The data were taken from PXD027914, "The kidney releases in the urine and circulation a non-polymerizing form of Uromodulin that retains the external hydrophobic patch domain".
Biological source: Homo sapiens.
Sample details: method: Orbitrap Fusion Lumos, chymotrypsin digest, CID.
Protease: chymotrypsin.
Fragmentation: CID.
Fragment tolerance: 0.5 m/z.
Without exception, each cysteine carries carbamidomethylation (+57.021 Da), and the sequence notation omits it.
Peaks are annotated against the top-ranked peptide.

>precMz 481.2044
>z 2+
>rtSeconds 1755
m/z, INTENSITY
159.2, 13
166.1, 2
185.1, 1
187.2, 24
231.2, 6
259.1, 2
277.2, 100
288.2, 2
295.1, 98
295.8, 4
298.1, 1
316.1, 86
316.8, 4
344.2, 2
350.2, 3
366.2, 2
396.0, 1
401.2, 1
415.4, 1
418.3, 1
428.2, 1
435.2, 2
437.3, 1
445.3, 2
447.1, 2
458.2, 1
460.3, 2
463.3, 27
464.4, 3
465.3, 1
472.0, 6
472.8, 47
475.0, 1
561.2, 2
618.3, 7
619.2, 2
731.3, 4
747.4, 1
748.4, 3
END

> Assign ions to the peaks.
a3+ at 316.1, y6+ at 618.3, b2+ at 231.2, y7+ at 731.3, y1+ at 166.1, b3+ at 344.2, y5+ at 561.2, y6+ iso1 at 619.2

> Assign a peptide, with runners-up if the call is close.
DDLGNSGHF (0.99)

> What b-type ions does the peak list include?
b2 and b3.

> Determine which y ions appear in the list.
y1, y5, y6 and y7.

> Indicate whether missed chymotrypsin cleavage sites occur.
1 altogether: after L3.